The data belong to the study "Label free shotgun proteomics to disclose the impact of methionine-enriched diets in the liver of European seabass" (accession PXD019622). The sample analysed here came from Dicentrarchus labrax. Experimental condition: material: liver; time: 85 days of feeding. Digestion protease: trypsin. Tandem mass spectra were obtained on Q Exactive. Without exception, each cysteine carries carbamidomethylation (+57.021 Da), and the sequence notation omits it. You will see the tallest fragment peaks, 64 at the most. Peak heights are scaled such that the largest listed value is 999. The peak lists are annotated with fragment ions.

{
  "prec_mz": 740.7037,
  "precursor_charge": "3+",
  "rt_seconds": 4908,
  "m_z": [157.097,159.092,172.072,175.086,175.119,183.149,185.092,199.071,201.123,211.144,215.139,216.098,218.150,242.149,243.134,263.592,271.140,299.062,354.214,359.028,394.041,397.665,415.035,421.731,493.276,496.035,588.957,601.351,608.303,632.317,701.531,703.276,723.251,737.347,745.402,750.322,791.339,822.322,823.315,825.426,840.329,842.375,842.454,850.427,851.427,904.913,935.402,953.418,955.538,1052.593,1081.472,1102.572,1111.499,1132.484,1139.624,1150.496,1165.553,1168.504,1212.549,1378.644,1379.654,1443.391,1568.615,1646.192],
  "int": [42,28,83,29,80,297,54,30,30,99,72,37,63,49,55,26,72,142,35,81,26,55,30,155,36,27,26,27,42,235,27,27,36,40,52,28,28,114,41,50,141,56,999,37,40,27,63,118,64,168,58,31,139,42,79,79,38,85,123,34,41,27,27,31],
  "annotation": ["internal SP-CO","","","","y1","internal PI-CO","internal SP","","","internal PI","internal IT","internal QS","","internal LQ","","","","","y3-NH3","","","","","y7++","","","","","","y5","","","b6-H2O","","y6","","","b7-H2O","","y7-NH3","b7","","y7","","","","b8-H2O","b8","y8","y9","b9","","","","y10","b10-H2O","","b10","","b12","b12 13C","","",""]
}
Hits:
1. EAENHCVLQSPIPITCPVR, 0.99
Mods: only the fixed ones; Elemental formula: C94H154N28O30S2; Calculated mass: 2219.0827 Da; Precursor error: +3.0 ppm; Share of listed intensity explained: 66%; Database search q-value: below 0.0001